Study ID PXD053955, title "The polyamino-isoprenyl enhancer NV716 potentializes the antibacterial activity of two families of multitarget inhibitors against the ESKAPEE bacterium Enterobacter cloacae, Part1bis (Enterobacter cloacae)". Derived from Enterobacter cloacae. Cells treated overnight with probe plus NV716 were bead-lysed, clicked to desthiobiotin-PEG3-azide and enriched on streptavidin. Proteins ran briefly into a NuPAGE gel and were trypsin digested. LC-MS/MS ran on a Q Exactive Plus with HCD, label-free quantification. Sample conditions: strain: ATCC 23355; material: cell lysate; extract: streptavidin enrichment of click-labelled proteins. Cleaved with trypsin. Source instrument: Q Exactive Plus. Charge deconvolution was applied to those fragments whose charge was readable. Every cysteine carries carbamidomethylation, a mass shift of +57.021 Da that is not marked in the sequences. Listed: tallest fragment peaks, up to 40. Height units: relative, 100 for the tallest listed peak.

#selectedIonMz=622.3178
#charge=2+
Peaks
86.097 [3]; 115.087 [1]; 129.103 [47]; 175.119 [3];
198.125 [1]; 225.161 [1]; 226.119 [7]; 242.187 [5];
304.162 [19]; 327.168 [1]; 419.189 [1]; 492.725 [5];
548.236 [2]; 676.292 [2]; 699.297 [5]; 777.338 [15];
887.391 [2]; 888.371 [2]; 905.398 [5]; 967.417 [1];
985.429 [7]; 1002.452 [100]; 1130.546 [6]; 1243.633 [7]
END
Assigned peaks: y1 (175.119), y2 (304.162), y3 (419.189), y4 (548.236), y5 (676.292), y6 (777.338), y7 (905.398), y8 (1002.452), y9 (1130.546), b2 (242.187), y7-H2O (887.391), y7-NH3 (888.371), y8-NH3 (985.429), y8-H2O++ (492.725), b2-NH3 (225.161), precursor (1243.633), internal-PQ-CO (198.125), internal-PQ (226.119), internal-PQT (327.168), internal-PQTQED (699.297), immonium L/I (86.097)
Sequences that fit:
1) LKPQTQEDER	0.99
Modified residues: none
Calculated monoisotopic mass: 1242.6204 Da
Share of listed intensity explained: 80%
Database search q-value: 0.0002
Protein: UDP-N-acetylmuramate--L-alanine ligase (murC, A0A7H8U970)
Location: 480-489
Taxon: Enterobacter cloacae
Measured neutral mass: 1242.621 Da
Stretches of unproven order: none